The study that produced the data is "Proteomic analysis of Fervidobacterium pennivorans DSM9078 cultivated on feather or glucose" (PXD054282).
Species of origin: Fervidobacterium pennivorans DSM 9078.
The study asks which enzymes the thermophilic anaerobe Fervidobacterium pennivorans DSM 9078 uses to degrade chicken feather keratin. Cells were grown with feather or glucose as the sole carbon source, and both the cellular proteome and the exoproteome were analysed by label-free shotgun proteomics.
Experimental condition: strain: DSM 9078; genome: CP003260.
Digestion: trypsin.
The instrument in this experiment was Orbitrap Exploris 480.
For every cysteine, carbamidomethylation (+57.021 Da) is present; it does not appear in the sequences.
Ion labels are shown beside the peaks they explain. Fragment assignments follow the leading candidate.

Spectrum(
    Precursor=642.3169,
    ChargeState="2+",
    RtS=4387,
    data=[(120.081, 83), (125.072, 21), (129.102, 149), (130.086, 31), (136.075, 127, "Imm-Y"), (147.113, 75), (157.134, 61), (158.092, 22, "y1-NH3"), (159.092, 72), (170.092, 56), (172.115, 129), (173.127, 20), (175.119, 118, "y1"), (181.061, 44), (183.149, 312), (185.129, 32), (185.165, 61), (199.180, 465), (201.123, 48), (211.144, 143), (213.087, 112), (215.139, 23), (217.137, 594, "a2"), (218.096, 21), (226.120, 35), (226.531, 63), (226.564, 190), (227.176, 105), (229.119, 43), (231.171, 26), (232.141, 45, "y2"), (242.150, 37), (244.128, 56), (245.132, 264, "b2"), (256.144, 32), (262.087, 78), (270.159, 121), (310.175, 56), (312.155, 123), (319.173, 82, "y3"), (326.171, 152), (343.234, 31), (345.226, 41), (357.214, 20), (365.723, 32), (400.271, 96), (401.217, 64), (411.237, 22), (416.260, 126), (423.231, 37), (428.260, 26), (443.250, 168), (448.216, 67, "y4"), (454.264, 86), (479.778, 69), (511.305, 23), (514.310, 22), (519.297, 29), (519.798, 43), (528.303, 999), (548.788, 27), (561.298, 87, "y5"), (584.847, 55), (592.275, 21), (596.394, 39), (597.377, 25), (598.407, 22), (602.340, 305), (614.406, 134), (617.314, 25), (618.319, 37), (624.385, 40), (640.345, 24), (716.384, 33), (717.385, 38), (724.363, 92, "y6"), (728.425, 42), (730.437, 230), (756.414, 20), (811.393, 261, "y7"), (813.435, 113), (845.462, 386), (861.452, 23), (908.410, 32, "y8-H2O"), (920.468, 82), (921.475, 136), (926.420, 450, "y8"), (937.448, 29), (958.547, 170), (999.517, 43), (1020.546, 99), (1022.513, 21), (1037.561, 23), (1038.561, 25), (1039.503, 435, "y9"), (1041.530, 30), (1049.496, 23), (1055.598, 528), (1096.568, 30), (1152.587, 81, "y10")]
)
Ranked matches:
  MLIDSYLESGR: 0.99
PTMs: none; Theoretical neutral mass: 1282.6227 Da; Share of listed intensity explained: 26%; Bonds covered: 10 of 10; Protein: Phosphomannomutase (Ferpe_0261, H9UA64); Neutral mass: 1282.619 Da